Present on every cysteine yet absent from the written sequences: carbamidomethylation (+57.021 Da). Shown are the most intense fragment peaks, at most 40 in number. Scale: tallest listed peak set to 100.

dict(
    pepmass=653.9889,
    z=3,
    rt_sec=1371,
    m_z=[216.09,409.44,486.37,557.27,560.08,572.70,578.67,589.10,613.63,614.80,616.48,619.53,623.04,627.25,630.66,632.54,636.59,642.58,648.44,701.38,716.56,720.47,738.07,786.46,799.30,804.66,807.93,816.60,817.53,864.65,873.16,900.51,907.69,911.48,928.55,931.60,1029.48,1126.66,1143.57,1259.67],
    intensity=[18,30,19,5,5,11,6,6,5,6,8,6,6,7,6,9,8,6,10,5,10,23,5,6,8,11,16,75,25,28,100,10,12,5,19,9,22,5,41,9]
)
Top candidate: SQLGDRDGAENPPHPIEK
Estimated confidence: secure
Chemical formula: C82H130N26O30 | Calculated mass: 1958.9446 Da | Precursor error: +0.1 ppm | Cleavages seen: 9 of 17 | Observed mass: 1958.945 Da
Explained peaks: 873.16: y16(2+) | 816.60: y15(2+) | 1143.57: b11 | 409.44: y7(2+) | 817.53: y7 | 720.47: y6 | 1029.48: b10 | 486.37: y4 | 216.09: b2 | 907.69: b17(2+) | 572.70: b11(2+) | 648.44: parent-H2O(3+) | 900.51: b9 | 931.60: y8 | 786.46: b15(2+) | 738.07: b14(2+)

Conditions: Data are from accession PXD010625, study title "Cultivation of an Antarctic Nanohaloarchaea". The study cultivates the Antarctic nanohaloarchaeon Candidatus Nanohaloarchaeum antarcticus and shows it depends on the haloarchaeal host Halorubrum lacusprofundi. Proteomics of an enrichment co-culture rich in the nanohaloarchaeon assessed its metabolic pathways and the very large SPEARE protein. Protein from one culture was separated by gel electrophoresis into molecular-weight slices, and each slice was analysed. Experimental condition: run type: fraction series; organism: Candidatus Nanohaloarchaeum antarcticus with Halorubrum lacusprofundi (enrichment co-culture); material: cells (whole cell protein extract); extract: SDS-PAGE gel slice, in-gel trypsin digest; fraction: gel slice 175-315 kDa. Digestion: trypsin. Recorded on Orbitrap Fusion Lumos. Fragment m/z values are accurate only to about 0.5.